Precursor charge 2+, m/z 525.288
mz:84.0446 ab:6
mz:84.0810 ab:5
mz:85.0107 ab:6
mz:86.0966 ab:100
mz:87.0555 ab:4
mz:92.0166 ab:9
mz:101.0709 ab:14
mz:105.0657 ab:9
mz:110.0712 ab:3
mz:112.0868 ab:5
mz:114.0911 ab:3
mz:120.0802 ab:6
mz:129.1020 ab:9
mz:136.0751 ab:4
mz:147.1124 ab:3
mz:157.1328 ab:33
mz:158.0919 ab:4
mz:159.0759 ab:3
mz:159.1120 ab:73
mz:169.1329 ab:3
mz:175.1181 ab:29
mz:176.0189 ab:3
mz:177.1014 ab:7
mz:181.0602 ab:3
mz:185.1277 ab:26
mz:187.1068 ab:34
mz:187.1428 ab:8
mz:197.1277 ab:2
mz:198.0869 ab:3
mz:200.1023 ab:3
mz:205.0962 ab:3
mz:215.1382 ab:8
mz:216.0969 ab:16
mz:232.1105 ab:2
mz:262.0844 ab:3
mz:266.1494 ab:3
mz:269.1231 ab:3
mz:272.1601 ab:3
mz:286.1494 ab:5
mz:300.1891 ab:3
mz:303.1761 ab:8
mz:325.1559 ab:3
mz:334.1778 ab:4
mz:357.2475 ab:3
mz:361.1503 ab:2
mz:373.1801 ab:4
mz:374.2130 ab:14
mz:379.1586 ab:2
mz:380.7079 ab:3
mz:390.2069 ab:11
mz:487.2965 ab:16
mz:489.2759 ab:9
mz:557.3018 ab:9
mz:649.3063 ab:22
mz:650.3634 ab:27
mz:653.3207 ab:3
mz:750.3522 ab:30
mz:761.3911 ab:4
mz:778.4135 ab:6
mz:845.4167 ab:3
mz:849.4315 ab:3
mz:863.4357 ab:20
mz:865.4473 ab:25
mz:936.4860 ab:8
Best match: LASQYLAQR [almost certain, 99%]
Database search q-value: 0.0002
Source protein: UPF0102 protein NITMOv2_3562 (NITMOv2_3562, A0A0K2GGJ5)
Protein positions: 86-94
Species: Nitrospira moscoviensis
Residues whose order the peaks leave open: none
Fragment ions: 84.0446 imm Q-NH3, 86.0966 imm L/I, 101.0709 imm Q, 112.0868 imm R-NH3, 136.0751 imm Y, 157.1328 a2+, 158.0919 y1-NH3+, 159.0759 internal AS, 175.1181 y1+, 185.1277 b2+, 198.0869 internal SQ-H2O, 200.1023 internal AQ, 216.0969 internal SQ, 272.1601 b3+, 286.1494 y2-NH3+, 303.1761 y2+, 361.1503 internal SQY-H2O, 374.2130 y3+, 379.1586 internal SQY, 487.2965 y4+, 650.3634 y5+, 761.3911 y6-NH3+, 778.4135 y6+, 865.4473 y7+, 936.4860 y8+

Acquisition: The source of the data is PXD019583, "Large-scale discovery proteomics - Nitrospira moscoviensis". The sample was obtained from Nitrospira moscoviensis. Experimental condition: run type: fraction series; strain: M-1; genome: NZ_CP011801.1; material: cells; medium: NOB mineral salts medium with nitrite; setting: membrane bioreactor, steady state; extract: soluble protein fraction, high pH reversed-phase fractionated; fraction: high pH fraction 3. Cleavage enzyme: trypsin. The mass spectrometer was Q Exactive.